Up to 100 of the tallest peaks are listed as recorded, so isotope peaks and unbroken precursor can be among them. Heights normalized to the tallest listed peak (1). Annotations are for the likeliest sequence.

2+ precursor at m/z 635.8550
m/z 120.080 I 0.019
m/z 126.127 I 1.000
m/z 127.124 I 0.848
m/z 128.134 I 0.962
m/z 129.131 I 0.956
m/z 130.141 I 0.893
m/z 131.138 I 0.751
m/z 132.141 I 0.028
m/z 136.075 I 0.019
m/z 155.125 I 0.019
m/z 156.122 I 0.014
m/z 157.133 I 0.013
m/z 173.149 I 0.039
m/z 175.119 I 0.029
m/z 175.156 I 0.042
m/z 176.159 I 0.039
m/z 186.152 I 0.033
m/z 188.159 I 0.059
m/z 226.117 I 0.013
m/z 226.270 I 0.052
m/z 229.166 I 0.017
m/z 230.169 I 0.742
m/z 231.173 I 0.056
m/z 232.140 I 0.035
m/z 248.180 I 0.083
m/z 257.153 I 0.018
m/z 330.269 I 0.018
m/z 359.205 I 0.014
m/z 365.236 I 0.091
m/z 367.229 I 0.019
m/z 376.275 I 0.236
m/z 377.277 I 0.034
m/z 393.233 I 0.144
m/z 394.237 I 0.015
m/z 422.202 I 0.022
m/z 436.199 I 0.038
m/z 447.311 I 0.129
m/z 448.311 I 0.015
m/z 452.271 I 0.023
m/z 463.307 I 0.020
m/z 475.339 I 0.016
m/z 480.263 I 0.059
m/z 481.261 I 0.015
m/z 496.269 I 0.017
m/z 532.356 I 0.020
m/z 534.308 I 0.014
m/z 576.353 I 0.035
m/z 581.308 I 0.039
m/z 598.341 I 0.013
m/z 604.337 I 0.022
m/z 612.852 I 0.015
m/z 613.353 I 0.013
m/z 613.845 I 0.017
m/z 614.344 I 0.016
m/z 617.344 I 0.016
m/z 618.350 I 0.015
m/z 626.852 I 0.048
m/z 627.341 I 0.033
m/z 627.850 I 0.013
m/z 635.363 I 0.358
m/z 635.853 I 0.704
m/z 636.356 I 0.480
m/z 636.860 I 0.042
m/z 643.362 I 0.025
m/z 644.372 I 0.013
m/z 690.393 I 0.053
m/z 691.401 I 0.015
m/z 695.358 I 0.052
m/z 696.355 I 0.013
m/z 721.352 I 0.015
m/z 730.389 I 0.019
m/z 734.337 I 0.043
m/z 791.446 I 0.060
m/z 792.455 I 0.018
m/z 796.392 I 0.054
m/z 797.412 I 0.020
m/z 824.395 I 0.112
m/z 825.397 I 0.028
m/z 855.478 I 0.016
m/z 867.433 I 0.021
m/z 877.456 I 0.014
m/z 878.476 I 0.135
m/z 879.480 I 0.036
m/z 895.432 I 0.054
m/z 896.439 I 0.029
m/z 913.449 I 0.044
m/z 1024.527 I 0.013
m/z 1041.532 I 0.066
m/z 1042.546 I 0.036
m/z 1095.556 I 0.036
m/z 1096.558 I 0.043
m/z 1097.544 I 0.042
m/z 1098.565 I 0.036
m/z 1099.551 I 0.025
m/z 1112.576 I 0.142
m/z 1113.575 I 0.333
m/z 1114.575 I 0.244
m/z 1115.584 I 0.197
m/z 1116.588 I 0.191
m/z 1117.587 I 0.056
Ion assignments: 376.275 y1, 447.311 y2, 576.353 y3, 690.393 y4, 791.446 y5, 878.476 y6, 393.233 b1, 480.263 b2, 581.308 b3, 695.358 b4, 824.395 b5, 895.432 b6, 365.236 a1, 452.271 a2, 867.433 a6, 626.852 parent-H2O(2+), 627.341 parent-NH3(2+), 635.853 parent(2+), 136.075 imm Y, 230.169 tag ion, 126.127 reporter ion, 127.124 reporter ion, 128.134 reporter ion, 129.131 reporter ion, 130.141 reporter ion, 131.138 reporter ion, 132.141 reporter ion isotope, 231.173 tag ion isotope, 377.277 y1 isotope, 394.237 b1 isotope, 448.311 y2 isotope, 636.356 parent(2+) isotope, 636.860 parent(2+) 2nd isotope, 691.401 y4 isotope, 792.455 y5 isotope, 825.397 b5 isotope, 879.480 y6 isotope, 896.439 b6 isotope
Sequence: [TMT6plex]-YSTNEAK[TMT6plex]
How sure: confident, 99%
Chemical formula: C50[13C]8H93N11[15N]2O18
Mass error: -1.3 ppm
Bonds covered: 6 of 6
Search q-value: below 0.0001
From protein: H(+)/Cl(-) exchange transporter 3 (CLCN3, P51790)
Residues: 303-309
Protein's organism: Homo sapiens
Residues whose order the peaks leave open: none

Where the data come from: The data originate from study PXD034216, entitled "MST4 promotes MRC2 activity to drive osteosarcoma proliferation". Sampled organism(s): Homo sapiens. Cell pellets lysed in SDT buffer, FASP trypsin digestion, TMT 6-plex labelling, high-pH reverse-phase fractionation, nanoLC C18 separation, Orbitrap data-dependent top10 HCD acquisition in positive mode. The digest was prepared with trypsin. Which instrument and fragmentation? Orbitrap Fusion and HCD.